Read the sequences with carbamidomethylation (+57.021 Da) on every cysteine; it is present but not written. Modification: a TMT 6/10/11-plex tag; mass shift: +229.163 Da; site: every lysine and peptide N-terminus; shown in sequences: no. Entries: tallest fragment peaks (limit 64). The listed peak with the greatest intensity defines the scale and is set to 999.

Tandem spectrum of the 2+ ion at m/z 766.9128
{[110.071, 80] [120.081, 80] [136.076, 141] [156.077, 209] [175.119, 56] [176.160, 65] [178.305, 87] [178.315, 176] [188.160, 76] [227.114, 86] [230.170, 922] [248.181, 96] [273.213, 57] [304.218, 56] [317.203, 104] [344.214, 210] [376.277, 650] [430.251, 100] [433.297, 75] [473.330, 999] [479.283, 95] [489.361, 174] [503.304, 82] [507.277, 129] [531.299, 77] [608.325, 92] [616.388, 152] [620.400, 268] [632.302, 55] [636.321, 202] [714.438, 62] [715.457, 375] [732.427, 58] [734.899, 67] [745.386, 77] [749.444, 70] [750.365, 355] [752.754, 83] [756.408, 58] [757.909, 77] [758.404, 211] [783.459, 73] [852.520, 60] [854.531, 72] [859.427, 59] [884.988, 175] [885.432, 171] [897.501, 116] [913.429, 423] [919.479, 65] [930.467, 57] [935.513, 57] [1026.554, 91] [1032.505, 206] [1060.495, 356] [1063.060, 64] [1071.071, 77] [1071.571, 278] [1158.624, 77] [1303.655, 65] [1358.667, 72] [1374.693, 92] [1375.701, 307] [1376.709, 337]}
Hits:
1. NYENYFPK: 99%
Modified residues: only the fixed ones; Chemical formula: C67[13C]8H107N13[15N]2O19; Precursor error: +2.2 ppm; Share of listed intensity explained: 56%; Neutral mass: 1531.811 Da
Identified fragments:
{[110.071, 80][n/a] [120.081, 80][imm. F] [136.076, 141][imm. Y] [156.077, 209][n/a] [175.119, 56][n/a] [176.160, 65][n/a] [178.305, 87][n/a] [178.315, 176][n/a] [188.160, 76][n/a] [227.114, 86][n/a] [230.170, 922][whole tag] [248.181, 96][n/a] [273.213, 57][n/a] [304.218, 56][n/a] [317.203, 104][n/a] [344.214, 210][b1] [376.277, 650][y1] [430.251, 100][n/a] [433.297, 75][n/a] [473.330, 999][y2] [479.283, 95][a2] [489.361, 174][n/a] [503.304, 82][n/a] [507.277, 129][b2] [531.299, 77][n/a] [608.325, 92][a3] [616.388, 152][n/a] [620.400, 268][y3] [632.302, 55][n/a] [636.321, 202][b3] [714.438, 62][n/a] [715.457, 375][n/a] [732.427, 58][n/a] [734.899, 67][n/a] [745.386, 77][n/a] [749.444, 70][n/a] [750.365, 355][b4] [752.754, 83][n/a] [756.408, 58][n/a] [757.909, 77][parent-H2O++] [758.404, 211][parent-NH3++] [783.459, 73][y4] [852.520, 60][n/a] [854.531, 72][n/a] [859.427, 59][n/a] [884.988, 175][n/a] [885.432, 171][a5] [897.501, 116][y5] [913.429, 423][b5] [919.479, 65][n/a] [930.467, 57][n/a] [935.513, 57][n/a] [1026.554, 91][y6] [1032.505, 206][a6] [1060.495, 356][b6] [1063.060, 64][n/a] [1071.071, 77][n/a] [1071.571, 278][n/a] [1158.624, 77][n/a] [1303.655, 65][n/a] [1358.667, 72][n/a] [1374.693, 92][n/a] [1375.701, 307][n/a] [1376.709, 337][n/a]}

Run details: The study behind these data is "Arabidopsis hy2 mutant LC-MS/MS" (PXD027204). The analysed material came from Arabidopsis thaliana. Conditions of this sample: strain: Col-4; material: seedlings; genotype: wild type; medium: half-strength Murashige and Skoog, 1% sucrose, agar; fraction: 5. The peptides come from proteins digested with trypsin. The fragmentation method was HCD, and the measurements were made on Orbitrap Fusion Lumos.